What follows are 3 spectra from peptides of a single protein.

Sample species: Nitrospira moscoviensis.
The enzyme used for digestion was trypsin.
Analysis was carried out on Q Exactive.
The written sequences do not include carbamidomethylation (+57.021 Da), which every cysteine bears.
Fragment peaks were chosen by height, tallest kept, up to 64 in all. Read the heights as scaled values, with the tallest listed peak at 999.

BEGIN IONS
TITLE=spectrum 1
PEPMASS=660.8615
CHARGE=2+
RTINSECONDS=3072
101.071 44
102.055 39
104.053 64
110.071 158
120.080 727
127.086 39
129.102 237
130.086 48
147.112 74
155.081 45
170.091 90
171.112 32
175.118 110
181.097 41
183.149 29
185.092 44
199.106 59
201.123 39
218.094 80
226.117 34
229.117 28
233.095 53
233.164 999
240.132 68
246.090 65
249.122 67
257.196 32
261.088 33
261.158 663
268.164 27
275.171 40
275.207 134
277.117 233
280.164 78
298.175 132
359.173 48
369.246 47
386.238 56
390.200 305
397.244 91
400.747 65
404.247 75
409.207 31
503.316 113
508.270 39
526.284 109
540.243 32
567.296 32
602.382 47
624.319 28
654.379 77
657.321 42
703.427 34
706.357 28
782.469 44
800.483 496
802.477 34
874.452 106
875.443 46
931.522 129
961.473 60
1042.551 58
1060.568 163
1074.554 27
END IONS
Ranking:
1) LFEMPTVVEKK | 0.99
Interpreted peaks: E immonium (102.055), M immonium (104.053), F immonium (120.080), y1-H2O (129.102), y1-NH3 (130.086), y1 (147.112), internal-PT-CO (171.112), internal-PT-H2O (181.097), internal-PT (199.106), internal-TV (201.123), internal-VE (229.117), internal-EM-CO (233.095), a2 (233.164), internal-FE-CO (249.122), y2-H2O (257.196), internal-EM (261.088), b2 (261.158), y2 (275.207), internal-FE (277.117), internal-PTV-H2O (280.164), internal-PTV (298.175), y3-H2O (386.238), b3 (390.200), internal-PTVV (397.244), y7^2 (400.747), y3 (404.247), y4 (503.316), internal-PTVVE (526.284), y5 (602.382), internal-PTVVEK (654.379), y6 (703.427), y7-H2O (782.469), y7 (800.483), y8 (931.522), y9-H2O (1042.551), y9 (1060.568)

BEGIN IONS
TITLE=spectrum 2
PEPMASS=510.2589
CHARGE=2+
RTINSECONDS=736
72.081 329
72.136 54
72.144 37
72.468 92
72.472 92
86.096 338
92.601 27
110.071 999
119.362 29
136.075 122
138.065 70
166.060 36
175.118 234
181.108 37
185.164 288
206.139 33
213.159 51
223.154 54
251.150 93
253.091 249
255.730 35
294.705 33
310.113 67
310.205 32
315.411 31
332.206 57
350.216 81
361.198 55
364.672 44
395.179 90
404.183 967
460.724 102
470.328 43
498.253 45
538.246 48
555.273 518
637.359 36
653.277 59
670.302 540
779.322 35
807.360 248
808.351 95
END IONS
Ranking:
1) VLHDGHWR | 0.99
Interpreted peaks: V immonium (72.081), L/I immonium (86.096), H immonium (110.071), y1 (175.118), a2 (185.164), b2 (213.159), internal-LH-CO (223.154), internal-LH (251.150), internal-HD (253.091), internal-HDG (310.113), b3-H2O (332.206), b3 (350.216), y2 (361.198), y6-H2O^2 (395.179), y6^2 (404.183), y7^2 (460.724), y3 (498.253), y4-NH3 (538.246), y4 (555.273), y5-NH3 (653.277), y5 (670.302), y6 (807.360)

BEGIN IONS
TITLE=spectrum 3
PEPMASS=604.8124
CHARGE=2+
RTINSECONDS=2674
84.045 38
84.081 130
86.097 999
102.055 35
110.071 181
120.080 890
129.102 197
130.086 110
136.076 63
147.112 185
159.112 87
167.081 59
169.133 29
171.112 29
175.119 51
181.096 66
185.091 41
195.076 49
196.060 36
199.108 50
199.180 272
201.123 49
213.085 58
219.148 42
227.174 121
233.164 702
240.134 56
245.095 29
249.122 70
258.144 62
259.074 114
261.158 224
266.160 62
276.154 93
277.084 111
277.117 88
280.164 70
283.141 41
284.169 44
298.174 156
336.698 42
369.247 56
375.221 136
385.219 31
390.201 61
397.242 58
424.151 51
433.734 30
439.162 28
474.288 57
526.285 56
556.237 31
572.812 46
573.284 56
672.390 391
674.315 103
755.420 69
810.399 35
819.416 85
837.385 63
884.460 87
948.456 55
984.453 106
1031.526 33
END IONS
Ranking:
1) LFEM[Oxidation]PTVVEK | 0.99
Interpreted peaks: E-H2O immonium (84.045), K-NH3 immonium (84.081), L/I immonium (86.097), E immonium (102.055), F immonium (120.080), y1-H2O (129.102), y1-NH3 (130.086), y1 (147.112), internal-PT-CO (171.112), internal-PT-H2O (181.096), internal-PT (199.108), internal-TV (201.123), a2 (233.164), internal-M[Oxidation]P (245.095), internal-FE-CO (249.122), y2-H2O (258.144), internal-EM[Oxidation]-H2O (259.074), b2 (261.158), y2 (276.154), internal-EM[Oxidation] (277.084), internal-FE (277.117), internal-PTV-H2O (280.164), internal-PTV (298.174), y6^2 (336.698), y3 (375.221), b3 (390.201), internal-PTVV (397.242), internal-FEM[Oxidation] (424.151), y4 (474.288), internal-PTVVE (526.285), precursor-CH4SO^2 (572.812), y6 (672.390), y7-CH4SO (755.420), y7 (819.416), y8 (948.456)

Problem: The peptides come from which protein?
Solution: Uncharacterized protein (NITMOv2_3628, A0A0K2GGD6).

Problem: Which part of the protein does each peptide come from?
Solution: VLHDGHWR (215-222), LFEMPTVVEK (273-282), LFEMPTVVEKK (273-283).

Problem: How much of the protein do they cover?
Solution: 5%, that is 19 of 366 residues.